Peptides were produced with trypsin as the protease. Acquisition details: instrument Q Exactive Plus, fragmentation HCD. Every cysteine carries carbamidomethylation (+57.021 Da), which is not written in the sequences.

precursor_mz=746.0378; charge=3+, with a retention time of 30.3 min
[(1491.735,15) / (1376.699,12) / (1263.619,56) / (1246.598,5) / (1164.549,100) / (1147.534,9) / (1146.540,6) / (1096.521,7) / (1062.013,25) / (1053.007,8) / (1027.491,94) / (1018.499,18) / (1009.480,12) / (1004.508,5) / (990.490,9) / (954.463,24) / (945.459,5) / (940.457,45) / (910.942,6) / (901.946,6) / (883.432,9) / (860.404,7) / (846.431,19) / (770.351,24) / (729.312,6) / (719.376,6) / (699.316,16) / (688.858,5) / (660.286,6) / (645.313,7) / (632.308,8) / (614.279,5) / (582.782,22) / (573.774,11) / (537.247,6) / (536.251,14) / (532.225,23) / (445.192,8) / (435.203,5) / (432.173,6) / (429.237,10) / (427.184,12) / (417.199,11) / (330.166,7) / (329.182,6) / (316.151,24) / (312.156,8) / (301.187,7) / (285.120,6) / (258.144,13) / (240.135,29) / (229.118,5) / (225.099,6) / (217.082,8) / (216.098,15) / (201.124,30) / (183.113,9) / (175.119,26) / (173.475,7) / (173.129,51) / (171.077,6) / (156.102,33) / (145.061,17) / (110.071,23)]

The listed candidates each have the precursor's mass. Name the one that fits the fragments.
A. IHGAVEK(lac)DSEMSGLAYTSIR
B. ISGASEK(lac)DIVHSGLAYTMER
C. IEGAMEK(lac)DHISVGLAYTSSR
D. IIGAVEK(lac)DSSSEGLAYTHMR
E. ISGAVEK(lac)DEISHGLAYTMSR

The answer is B.

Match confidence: strong
What each peak is: imm. H (110.071), SG internal (145.061), a2+ (173.129), y1+ (175.119), b2-H2O+ (183.113), b2+ (201.124), SGA internal (216.098), SE internal (217.082), HS internal (225.099), DI internal (229.118), b3-H2O+ (240.135), b3+ (258.144), a4+ (301.187), EK(lac)-H2O internal (312.156), K(lac)D internal (316.151), b4+ (329.182), EK(lac) internal (330.166), y3-H2O+ (417.199), EK(lac)D-H2O internal (427.184), K(lac)DI internal (429.237), y3+ (435.203), EK(lac)D internal (445.192), SEK(lac)D internal (532.225), y4+ (536.251), y10-H2O++ (573.774), y10++ (582.782), y11++ (632.308), y12++ (688.858), y5+ (699.316), y6+ (770.351), y14++ (846.431), b8+ (860.404), y7+ (883.432), y15-H2O++ (901.946), y15++ (910.942), y8+ (940.457), y16-H2O++ (945.459), y16++ (954.463), y9-H2O+ (1009.480), y18++ (1018.499), y9+ (1027.491), y19-H2O++ (1053.007), y19++ (1062.013), y10-H2O+ (1146.540), y10-NH3+ (1147.534), y10+ (1164.549), y11-NH3+ (1246.598), y11+ (1263.619), y12+ (1376.699), y13+ (1491.735)